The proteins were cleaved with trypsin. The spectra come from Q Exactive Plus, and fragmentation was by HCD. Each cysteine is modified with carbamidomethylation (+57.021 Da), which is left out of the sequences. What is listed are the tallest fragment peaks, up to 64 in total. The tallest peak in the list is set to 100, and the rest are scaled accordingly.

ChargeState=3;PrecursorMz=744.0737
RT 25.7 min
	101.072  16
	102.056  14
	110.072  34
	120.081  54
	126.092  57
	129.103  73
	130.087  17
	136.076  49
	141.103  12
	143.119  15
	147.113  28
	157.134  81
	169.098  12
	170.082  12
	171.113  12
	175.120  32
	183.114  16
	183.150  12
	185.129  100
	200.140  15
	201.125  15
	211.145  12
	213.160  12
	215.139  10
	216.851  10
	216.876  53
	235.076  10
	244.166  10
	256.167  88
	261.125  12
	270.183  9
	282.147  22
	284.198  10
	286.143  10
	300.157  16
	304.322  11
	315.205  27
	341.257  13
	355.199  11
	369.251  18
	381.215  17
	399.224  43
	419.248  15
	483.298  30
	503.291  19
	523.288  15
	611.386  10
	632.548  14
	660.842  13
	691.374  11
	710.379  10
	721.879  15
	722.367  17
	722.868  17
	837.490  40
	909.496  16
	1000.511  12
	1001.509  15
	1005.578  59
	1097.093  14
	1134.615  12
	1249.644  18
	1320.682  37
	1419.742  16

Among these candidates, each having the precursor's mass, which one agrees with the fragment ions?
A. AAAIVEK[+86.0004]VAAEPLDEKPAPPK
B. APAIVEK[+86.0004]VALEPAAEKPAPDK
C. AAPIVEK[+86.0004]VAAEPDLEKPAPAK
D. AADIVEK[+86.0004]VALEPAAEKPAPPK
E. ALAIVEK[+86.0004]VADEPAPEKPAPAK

E
Matched b and y ions per candidate: 3 for A, 2 for B, 4 for C, 8 for D and 17 for E.

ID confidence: 99%
Ions assigned:
102.056  imm(E)
129.103  y1-H2O
130.087  y1-NH3
141.103  PA-CO internal
143.119  VA-CO internal
147.113  y1
157.134  a2
169.098  PA internal
171.113  VA internal
185.129  b2
200.140  y2-H2O
201.125  y2-NH3
213.160  IV internal
256.167  b3
284.198  AIV internal
286.143  VAD internal
315.205  y3
341.257  a4
355.199  PEK internal
369.251  b4
419.248  y8++
483.298  y5
503.291  y10++
523.288  PAPEK internal
611.386  y6
660.842  y13++
710.379  y14++
837.490  y8
1005.578  y10
1134.615  y11
1249.644  y12
1320.682  y13
1419.742  y14